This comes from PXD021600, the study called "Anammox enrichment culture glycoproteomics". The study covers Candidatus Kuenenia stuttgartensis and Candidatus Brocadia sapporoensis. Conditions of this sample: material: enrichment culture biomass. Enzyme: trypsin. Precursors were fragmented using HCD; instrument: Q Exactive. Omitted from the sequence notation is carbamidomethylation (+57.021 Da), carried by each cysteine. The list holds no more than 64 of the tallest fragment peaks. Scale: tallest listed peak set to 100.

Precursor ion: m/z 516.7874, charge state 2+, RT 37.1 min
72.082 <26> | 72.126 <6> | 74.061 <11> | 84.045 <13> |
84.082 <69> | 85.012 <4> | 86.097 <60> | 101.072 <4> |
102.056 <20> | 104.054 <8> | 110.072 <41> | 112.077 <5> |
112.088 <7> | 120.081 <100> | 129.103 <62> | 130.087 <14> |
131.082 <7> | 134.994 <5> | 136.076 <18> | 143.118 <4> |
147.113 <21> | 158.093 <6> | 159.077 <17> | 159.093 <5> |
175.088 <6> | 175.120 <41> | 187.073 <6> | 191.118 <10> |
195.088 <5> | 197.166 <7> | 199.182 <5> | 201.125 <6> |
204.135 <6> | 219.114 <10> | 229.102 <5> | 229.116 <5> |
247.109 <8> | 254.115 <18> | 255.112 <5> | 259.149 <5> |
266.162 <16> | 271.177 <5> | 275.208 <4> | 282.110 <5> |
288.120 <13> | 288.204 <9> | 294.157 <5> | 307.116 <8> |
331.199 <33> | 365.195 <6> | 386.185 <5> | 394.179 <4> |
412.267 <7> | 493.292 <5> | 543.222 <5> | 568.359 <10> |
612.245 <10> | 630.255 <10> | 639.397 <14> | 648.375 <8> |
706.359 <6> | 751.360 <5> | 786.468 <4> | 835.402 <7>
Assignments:
- y1 +K, 147.113
- y2 +K, 275.208
- y3 +H, 412.267
- y5 +GV, 568.359
- y6 +A, 639.397
- y7 +F, 786.468
- b2 +(+27.99)-FA, 247.109
- b3 +F, 394.179
- y1-H2O, 129.103
- y1-NH3, 130.087
- b2-H2O, 229.102
- a2, 219.114
- int(GVH), 294.157
- int(AGVH), 365.195
- imm V, 72.082
- imm K-NH3, 84.082
- imm H, 110.072
- imm F, 120.081
Assignment: (+27.99)-FAFAGVHKK
Match probability: 0.70